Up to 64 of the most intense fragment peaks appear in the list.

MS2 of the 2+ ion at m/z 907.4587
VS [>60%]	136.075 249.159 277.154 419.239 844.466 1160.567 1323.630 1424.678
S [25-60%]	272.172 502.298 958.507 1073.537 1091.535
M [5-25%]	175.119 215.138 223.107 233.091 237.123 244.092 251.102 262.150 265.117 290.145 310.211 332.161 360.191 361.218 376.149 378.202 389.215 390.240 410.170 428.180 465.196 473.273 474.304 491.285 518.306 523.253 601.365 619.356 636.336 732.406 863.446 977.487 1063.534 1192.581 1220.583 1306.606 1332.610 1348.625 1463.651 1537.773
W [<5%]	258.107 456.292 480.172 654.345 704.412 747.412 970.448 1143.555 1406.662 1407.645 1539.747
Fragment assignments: 136.075 imm(Y), 175.119 y1, 215.138 internal LT, 223.107 internal YS-CO, 233.091 internal YS-H2O, 237.123 internal TY-CO, 249.159 a2, 251.102 internal YS, 265.117 internal TY, 272.172 y2, 277.154 b2, 360.191 internal LTY-H2O, 378.202 internal LTY, 390.240 b3, 419.239 y3, 473.273 b4-H2O, 480.172 internal YSDN, 491.285 b4, 518.306 y4, 619.356 y5, 636.336 b5-H2O, 654.345 b5, 747.412 y6, 844.466 y7, 958.507 y8, 970.448 b8, 1073.537 y9, 1160.567 y10, 1306.606 y11-NH3, 1323.630 y11, 1406.662 y12-H2O, 1407.645 y12-NH3, 1424.678 y12, 1537.773 y13
Interpretation: YLLTYSDNPQTVFPR
Assignment confidence: 0.99
Also possible: none
Modifications: none
Calculated monoisotopic mass: 1812.9046 Da
Error: -1.0 ppm
Bond coverage: 13 of 14
Source protein: StAR-related lipid transfer protein 7, mitochondrial (STARD7, Q9NQZ5)
Position in protein: 286-300
Precursor neutral mass: 1812.903 Da

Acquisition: Organism(s): Homo sapiens. The method of fragmentation was HCD.